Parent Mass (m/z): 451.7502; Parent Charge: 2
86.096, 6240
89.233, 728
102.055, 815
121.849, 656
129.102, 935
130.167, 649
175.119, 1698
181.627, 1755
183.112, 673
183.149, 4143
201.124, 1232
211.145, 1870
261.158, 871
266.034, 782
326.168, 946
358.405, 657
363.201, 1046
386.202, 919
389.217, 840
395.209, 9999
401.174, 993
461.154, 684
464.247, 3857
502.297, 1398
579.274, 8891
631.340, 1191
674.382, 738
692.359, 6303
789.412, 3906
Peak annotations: y1 +R (175.119), y3 +ST (363.201), y4 +T (464.247), y5 +D (579.274), y6 +L (692.359), y7 +P (789.412), y7++ (395.209), b2 +IP (211.145), y7-H2O++ (386.202), a2 (183.149), immonium L/I (86.096)
Sequences that fit:
1. IPLDTSTR (prob. 0.99)
Elemental formula: C38H67N11O14
Calculated monoisotopic mass: 901.4869 Da
Precursor error: -1.2 ppm
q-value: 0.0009
Order taken from the database: S6-T7

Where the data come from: The sample material stems from Arabidopsis thaliana. Immunoprecipitation of tagged DCS proteins, on-bead Lys-C/trypsin digestion, StageTip cleanup; Easy-nLC 1200 with a 35 cm C18 column, 75 min gradient; Orbitrap Eclipse DDA with HCD fragmentation and ion-trap MS2. Experimental condition: genotype: DCS2 overexpression (YFP tag); treatment: immunoprecipitation bait DCS2 (YFP tag). Digestion protease: trypsin. Fragmentation was carried out by HCD.